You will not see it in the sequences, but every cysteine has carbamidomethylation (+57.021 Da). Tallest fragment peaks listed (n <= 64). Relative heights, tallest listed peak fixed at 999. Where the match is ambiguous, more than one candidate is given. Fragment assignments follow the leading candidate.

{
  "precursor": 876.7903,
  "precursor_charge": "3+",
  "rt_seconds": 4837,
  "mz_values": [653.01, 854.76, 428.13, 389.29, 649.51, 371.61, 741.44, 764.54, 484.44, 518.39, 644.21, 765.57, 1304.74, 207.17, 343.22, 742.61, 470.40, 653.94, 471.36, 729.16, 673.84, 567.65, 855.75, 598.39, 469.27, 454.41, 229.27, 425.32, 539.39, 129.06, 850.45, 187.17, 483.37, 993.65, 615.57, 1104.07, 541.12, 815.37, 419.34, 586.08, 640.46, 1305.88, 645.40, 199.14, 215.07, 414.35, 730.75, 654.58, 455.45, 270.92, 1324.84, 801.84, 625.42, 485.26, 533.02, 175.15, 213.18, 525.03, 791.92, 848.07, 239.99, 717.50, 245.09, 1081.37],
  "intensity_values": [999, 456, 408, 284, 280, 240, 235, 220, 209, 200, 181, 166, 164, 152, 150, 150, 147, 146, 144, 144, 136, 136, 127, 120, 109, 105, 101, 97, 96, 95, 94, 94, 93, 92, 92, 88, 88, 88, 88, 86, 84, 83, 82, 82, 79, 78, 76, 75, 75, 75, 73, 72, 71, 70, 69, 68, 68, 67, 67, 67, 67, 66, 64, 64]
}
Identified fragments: y(11)(2+) (653.01), b(9) (854.76), b(9)(2+) (428.13), y(3) (389.29), y(5) (649.51), b(8)(2+) (371.61), b(8) (741.44), y(6) (764.54), b(10)(2+) (484.44), y(4) (518.39), y(11) (1304.74), b(3) (343.22), b(9) iso1 (855.75), b(12)(2+) (598.39), b(5)(2+) (229.27), a(2) (187.17), b(11)(2+) (541.12), y(11) iso1 (1305.88), b(2) (215.07), b(13) (1324.84), b(7)-NH3 (625.42), y(1) (175.15), y(12)(2+) (717.50)
Shortlist:
#1 TLKGGANVLLLDEPTNDLDMETLR (near certain, 99%)
Modifications: none; Matched intensity: 54%; Backbone bonds with an ion: 14 of 23; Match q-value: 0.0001; Protein match: Energy-dependent translational throttle protein EttA (ettA, A0A1S1P0Y7); Protein's organism: Methylorubrum extorquens; Precursor neutral mass: 2627.349 Da; Order not shown by the fragments: T1-L2, A6-V8, P14-L18, T22-L23

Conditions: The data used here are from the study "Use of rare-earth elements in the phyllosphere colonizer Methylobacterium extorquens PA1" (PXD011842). The sample is from Methylorubrum extorquens PA1. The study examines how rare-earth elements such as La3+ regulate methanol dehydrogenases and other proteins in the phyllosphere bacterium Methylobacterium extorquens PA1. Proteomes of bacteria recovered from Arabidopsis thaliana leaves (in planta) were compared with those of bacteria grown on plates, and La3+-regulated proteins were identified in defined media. Conditions of this sample: strain: PA1; material: bacterial cells. Digestion enzyme: trypsin. Instrument = Orbitrap Fusion; fragmentation = HCD. Fragments were measured at unit resolution, so match them within 0.5 m/z.